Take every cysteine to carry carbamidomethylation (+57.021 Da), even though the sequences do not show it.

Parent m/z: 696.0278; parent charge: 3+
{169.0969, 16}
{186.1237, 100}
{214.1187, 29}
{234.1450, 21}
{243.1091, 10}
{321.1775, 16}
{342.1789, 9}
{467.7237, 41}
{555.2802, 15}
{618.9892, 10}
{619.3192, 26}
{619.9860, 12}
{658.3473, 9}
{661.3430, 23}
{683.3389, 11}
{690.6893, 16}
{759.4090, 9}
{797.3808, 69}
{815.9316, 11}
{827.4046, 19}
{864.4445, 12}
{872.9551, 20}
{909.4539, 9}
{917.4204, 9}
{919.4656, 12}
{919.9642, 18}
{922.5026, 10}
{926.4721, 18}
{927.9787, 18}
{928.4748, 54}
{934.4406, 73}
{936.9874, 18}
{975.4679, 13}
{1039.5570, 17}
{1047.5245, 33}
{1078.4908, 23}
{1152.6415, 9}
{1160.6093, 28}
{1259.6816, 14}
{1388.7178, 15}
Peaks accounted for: [(234.1450, "y2 +SK"), (321.1775, "y3 +S"), (555.2802, "y5 +SF"), (683.3389, "y6 +Q"), (797.3808, "y7 +N"), (934.4406, "y8 +H"), (467.7237, "y8^2"), (1047.5245, "y9 +L"), (1160.6093, "y10 +L"), (1259.6816, "y11 +V"), (1388.7178, "y12 +E"), (815.9316, "y14^2 +NK"), (872.9551, "y15^2 +N"), (936.9874, "y16^2 +Q"), (214.1187, "b2 +NV"), (342.1789, "b3 +Q"), (827.4046, "b7"), (926.4721, "b8 +V"), (1039.5570, "b9 +L"), (1152.6415, "b10 +L"), (917.4204, "y8-17"), (864.4445, "y15-17^2"), (927.9787, "y16-18^2"), (928.4748, "y16-17^2"), (909.4539, "b8-17"), (186.1237, "a2"), (243.1091, "internal QN")]
Proposed peptide: NVQNNKEVLLHNQSFSSK - 99%
Modifications: none | Calculated monoisotopic mass: 2085.0603 Da | Explained intensity: 78% | Bonds covered: 13 of 17 | Source protein: Chitinase ChiA (chiA, A5FB63) | Taxon: Flavobacterium johnsoniae | Neutral mass: 2085.062 Da | Order taken from the database: N1-V2, N5-K6, S14-F15, S17-K18

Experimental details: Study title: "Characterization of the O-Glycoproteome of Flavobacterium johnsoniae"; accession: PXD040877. Sampled organism(s): Flavobacterium johnsoniae UW101. Sample details: strain: UW101; extract: SDS-PAGE gel bands, trypsin digest. The digestion used trypsin. Data were collected on Orbitrap Fusion Lumos.